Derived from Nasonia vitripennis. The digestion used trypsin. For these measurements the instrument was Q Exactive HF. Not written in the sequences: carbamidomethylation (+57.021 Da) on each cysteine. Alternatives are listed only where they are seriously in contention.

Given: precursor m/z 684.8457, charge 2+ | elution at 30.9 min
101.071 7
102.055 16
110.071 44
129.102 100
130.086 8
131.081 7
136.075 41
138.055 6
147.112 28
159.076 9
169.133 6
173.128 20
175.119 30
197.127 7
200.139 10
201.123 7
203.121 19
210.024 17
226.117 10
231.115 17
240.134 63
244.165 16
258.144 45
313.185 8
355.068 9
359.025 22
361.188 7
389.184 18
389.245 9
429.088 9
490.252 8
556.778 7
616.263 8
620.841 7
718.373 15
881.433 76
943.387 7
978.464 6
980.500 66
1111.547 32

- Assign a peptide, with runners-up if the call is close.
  {"ASVMVYDDVNKK": "99%"}

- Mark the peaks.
  147.112 y1, 389.245 y3, 718.373 y6, 881.433 y7, 980.500 y8, 1111.547 y9, 159.076 b2, 258.144 b3, 389.184 b4, 129.102 y1-H2O, 130.086 y1-NH3, 240.134 b3-H2O, 131.081 a2, 361.188 a4, 203.121 int VM-CO, 231.115 int VM, 136.075 imm(Y)

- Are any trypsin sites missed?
  1, C-terminal to K11.

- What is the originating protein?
  WH1 domain-containing protein (A0A7M7QT79), residues 79 to 90 (not unique: other genes encoding it, 3).

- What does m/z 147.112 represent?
  The ion y1 gives the peak at m/z 147.112; it corresponds to the last residue (K), charge 1+.

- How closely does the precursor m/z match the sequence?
  Taking 684.8450 as the calculated m/z, the error equals +1.0 ppm.